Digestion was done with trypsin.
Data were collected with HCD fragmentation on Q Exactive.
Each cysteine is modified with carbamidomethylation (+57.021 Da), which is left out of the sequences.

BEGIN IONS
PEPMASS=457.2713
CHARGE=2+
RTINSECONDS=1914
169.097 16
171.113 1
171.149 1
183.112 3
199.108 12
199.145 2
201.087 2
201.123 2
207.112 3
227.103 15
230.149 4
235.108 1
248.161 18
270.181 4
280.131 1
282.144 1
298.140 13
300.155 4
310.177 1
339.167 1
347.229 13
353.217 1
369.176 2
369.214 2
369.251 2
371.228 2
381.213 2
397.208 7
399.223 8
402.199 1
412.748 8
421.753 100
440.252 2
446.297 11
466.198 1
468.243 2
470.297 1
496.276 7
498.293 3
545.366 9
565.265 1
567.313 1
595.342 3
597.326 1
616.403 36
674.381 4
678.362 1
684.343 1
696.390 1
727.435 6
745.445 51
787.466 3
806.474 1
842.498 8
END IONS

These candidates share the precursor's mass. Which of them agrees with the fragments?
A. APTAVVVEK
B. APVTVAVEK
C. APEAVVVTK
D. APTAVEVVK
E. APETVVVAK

C (APEAVVVTK). Tally of matched b and y ions: 5 for A, 5 for B, 13 for C, 5 for D and 8 for E.

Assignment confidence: 0.99
Peak assignments: b2 = 169.10; int(AV) = 171.11; int(VV-CO) = 171.15; int(VT-H2O) = 183.11; int(PE-CO) = 199.11; int(VV) = 199.15; int(EA) = 201.09; int(VT) = 201.12; int(PE) = 227.10; y2-H2O = 230.15; y2 = 248.16; int(AVV) = 270.18; b3-H2O = 280.13; int(EAV-H2O) = 282.14; b3 = 298.14; int(EAV) = 300.16; y3 = 347.23; b4 = 369.18; int(AVVV) = 369.25; int(PEAV) = 397.21; int(EAVV) = 399.22; y8-H2O++ = 412.75; y8++ = 421.75; a5 = 440.25; y4 = 446.30; b5 = 468.24; int(PEAVV) = 496.28; y5 = 545.37; b6 = 567.31; int(PEAVVV) = 595.34; y6 = 616.40; y7-H2O = 727.44; y7 = 745.45; y8 = 842.50